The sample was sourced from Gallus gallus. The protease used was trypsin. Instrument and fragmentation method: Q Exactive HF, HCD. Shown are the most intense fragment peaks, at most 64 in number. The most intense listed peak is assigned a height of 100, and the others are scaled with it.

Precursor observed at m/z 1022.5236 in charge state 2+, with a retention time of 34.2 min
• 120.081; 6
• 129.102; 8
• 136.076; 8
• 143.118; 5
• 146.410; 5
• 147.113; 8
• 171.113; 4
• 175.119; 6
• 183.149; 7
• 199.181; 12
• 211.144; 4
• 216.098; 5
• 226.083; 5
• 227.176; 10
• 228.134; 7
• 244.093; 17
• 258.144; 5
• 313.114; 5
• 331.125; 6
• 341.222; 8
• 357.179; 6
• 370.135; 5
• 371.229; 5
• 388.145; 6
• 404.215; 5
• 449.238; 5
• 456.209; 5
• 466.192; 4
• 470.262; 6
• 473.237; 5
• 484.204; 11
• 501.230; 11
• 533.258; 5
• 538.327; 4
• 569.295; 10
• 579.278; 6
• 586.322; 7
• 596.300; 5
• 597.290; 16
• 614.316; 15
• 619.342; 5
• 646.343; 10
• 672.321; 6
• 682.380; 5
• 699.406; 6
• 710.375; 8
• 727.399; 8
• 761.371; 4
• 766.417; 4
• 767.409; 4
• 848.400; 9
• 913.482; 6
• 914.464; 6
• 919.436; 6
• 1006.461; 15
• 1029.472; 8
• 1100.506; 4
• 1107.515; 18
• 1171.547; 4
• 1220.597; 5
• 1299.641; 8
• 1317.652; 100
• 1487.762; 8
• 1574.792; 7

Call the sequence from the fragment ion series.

Precursor record: m/z 1022.5236 | charge 2+ | neutral mass 2043.033 Da.

y series (read from the C-terminus; start 19.018, water plus a proton):
y1 147.113: +128.095 = K
y? 404.215: +257.102 = possibly A + W, or C(+57.02) + P, or E + Q
y? 533.258: +129.043 = E
y? 646.343: +113.085 = L/I
y? 761.371: +115.028 = D
y? 848.400: +87.029 = S
y? 919.436: +71.036 = A
y? 1006.461: +87.025 = S
y? 1107.515: +101.054 = T
y? 1220.597: +113.082 = L/I
y? 1317.652: +97.055 = P
y? 1487.762: +170.110 = possibly A + V, or G + L/I
y? 1574.792: +87.030 = S
MH+ exceeds the last y ion by 469.25, corresponding to an open gap

b series | from N-terminus | start H+ (1.007):
b2 227.176: +226.169 = a gap consistent with L/I + L/I
b3 341.222: +114.046 = N
b4 470.262: +129.040 = E
b6 614.316: +144.054 = possibly G + S
b7 727.399: +113.083 = L/I

b 614.316 plus y 1487.762 differs from the neutral mass plus two protons by 57.03 = G

Sequence with mass gaps: {226.169}NESGLPLTSASDLE{257.102}K. Read L as L or I.

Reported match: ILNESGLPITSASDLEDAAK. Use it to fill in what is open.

226.169 = IL (calculated 226.168)
257.102 = DAA (calculated 257.101)
Whole peptide: calculated 2043.037 Da, measured 2043.033.

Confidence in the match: 0.99
Fragment assignments:
y13	1317.652
y11	1107.515
internal NE	244.093
b6-NH3	597.290
b6	614.316
y10	1006.461
a2	199.181
b2	227.176
y6	646.343
y8	848.400
b3	341.222
y1	147.113
y15	1487.762
b7-NH3	710.375
y1-H2O	129.102
y13-H2O	1299.641
b7	727.399
y16	1574.792
internal LN	228.134
a6	586.322
internal LP-CO	183.149
internal LNE	357.179
y9	919.436
b4	470.262
internal NES	331.125
internal NESG	388.145
a7	699.406
internal SGL	258.144
b6-H2O	596.300
internal NES-H2O	313.114
y5	533.258
internal GL-CO	143.118
internal NE-H2O	226.083
y4	404.215
y12	1220.597
internal NE-CO	216.098
y7	761.371
internal GL	171.113
internal LP	211.144